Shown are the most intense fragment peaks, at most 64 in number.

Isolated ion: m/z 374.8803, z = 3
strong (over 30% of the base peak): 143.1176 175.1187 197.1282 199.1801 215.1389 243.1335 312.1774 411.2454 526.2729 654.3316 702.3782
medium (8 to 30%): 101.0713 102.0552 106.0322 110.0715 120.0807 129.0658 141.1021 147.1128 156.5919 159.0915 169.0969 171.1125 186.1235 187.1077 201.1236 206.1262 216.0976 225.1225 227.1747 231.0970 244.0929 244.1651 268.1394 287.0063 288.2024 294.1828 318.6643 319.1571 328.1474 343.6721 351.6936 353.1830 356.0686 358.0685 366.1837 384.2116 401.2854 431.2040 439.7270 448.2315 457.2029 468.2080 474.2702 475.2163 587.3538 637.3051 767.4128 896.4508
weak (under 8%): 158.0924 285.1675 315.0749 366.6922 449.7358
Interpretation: IIELQDVHR 99%
PTMs: none | Monoisotopic mass: 1121.6193 Da | Matched intensity: 57% | Bond coverage: 7 of 8 | From protein: Alpha-2-macroglobulin (LOC106580921, A0A1S3NRT6) | Organism: Salmo salar
Labelled peaks: 199.1801 a2 | 215.1389 internal-IE-28 | 175.1187 y1 | 526.2729 y4 | 312.1774 y2 | 243.1335 internal-IE | 411.2454 y3 | 654.3316 y5 | 319.1571 y5-17^2 | 767.4128 y6 | 637.3051 y5-17 | 101.0713 imm. Q | 439.7270 y7-18^2 | 225.1225 internal-IE-18 | 318.6643 y5-18^2 | 216.0976 internal-QD-28 | 110.0715 imm. H | 384.2116 y6^2 | 227.1747 b2 | 156.5919 y2^2 | 244.0929 internal-QD | 896.4508 y7 | 102.0552 imm. E | 206.1262 y3^2 | 158.0924 y1-17

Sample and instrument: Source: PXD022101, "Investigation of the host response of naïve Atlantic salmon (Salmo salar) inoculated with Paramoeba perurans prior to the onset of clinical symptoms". The analysed material came from Salmo salar. Recorded for this sample: material: blood serum. The digestion used trypsin. Which instrument and fragmentation? Q Exactive and HCD.